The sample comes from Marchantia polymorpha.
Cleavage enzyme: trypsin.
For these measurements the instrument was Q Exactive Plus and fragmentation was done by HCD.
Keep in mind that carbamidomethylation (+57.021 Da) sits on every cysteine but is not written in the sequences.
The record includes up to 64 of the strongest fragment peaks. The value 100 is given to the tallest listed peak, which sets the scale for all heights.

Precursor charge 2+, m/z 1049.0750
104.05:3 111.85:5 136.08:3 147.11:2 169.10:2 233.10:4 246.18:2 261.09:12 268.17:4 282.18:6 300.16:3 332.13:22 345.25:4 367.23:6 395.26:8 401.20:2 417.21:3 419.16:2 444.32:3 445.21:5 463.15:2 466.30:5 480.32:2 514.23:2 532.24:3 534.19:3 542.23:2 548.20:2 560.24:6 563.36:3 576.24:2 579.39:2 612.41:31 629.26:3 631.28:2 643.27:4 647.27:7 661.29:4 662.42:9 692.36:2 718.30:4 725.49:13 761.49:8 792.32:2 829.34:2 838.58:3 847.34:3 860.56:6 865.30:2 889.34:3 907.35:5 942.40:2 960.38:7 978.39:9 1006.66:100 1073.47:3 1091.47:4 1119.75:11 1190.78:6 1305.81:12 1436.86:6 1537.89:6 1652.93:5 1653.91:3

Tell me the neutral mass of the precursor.
The calculation (m/z − 1.00728) × 2 returns 2096.135 Da.

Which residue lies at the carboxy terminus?
Lysine, K.

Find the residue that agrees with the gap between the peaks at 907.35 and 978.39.
Spacing 71.04 -> alanine (A), residue mass 71.04.

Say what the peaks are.
147.11 y1 +K | 246.18 y2 +V | 345.25 y3 +V | 444.32 y4 +V | 612.41 y6 +PA | 725.49 y7 +L | 838.58 y8 +I | 1006.66 y10 +PA | 1119.75 y11 +I | 1190.78 y12 +A | 1305.81 y13 +D | 1436.86 y14 +M | 1537.89 y15 +T | 1652.93 y16 +D | 261.09 b2 +ME | 332.13 b3 +A | 445.21 b4 +L | 560.24 b5 +D | 792.32 b7 +TM | 907.35 b8 +D | 978.39 b9 +A | 1091.47 b10 +I | 542.23 b5-18 | 643.27 b6-18 | 889.34 b8-18 | 960.38 b9-18 | 1073.47 b10-18 | 233.10 a2 | 417.21 a4 | 532.24 a5 | 169.10 int. PA | 268.17 int. PAV | 282.18 int. AIP | 300.16 int. ALD | 367.23 int. PAVV | 395.26 int. IPAI | 401.20 int. ALDT | 419.16 int. TMDA | 466.30 int. PAVVV | 563.36 int. PAILPA | 104.05 imm. M

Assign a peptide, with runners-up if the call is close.
MEALDTMDAIPAILPAVVVK (confident, 99%)

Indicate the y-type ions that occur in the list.
y1, y2, y3, y4, y6, y7, y8, y10, y11, y12, y13, y14, y15 and y16.

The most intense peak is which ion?
m/z 1006.66 corresponds to y10, i.e. the last 10 residues (PAILPAVVVK), charge 1+.

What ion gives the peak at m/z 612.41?
That's y6 at m/z 612.41, in other words the last 6 residues (PAVVVK), charge 1+.